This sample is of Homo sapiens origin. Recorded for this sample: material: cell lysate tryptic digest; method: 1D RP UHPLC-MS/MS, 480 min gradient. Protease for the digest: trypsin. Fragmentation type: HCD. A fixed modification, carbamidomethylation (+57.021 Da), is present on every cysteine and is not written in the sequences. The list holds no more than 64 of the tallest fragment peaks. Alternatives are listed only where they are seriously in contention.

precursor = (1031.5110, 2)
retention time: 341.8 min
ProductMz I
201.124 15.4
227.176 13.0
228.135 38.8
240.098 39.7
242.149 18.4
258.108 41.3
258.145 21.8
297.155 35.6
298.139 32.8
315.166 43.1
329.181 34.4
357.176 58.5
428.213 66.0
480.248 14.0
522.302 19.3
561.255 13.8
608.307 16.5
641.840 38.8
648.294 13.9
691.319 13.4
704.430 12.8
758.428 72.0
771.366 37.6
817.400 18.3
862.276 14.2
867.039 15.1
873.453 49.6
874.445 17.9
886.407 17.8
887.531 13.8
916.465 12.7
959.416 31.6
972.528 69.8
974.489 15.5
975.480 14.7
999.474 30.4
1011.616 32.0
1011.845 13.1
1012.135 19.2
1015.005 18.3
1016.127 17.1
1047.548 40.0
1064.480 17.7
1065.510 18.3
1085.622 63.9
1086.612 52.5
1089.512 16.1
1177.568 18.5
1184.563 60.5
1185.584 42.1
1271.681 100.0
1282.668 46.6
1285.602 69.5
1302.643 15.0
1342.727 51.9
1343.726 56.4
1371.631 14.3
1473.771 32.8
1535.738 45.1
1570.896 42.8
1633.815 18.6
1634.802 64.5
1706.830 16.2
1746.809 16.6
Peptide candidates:
- LNSLCMAWLVDHVYAIR as its M+1 isotope (prob. 90%)
Elemental formula: C93H145N25O24S2
Theoretical neutral mass: 2060.0336 Da
Matched intensity: 41%
Order not shown by the fragments: H12-V13, Y14-R17
Peak identities: 522.302: y4+, 758.428: y6+, 873.453: y7+, 972.528: y8+, 1085.622: y9+, 1271.681: y10+, 1342.727: y11+, 1473.771: y12+, 1633.815: y13+, 817.400: y13++, 974.489: y16++, 228.135: b2+, 315.166: b3+, 1089.512: b9+, 297.155: b3-H2O+, 298.139: b3-NH3+, 959.416: b8-NH3+, 1285.602: b11-H2O+, 1343.726: y11+ isotope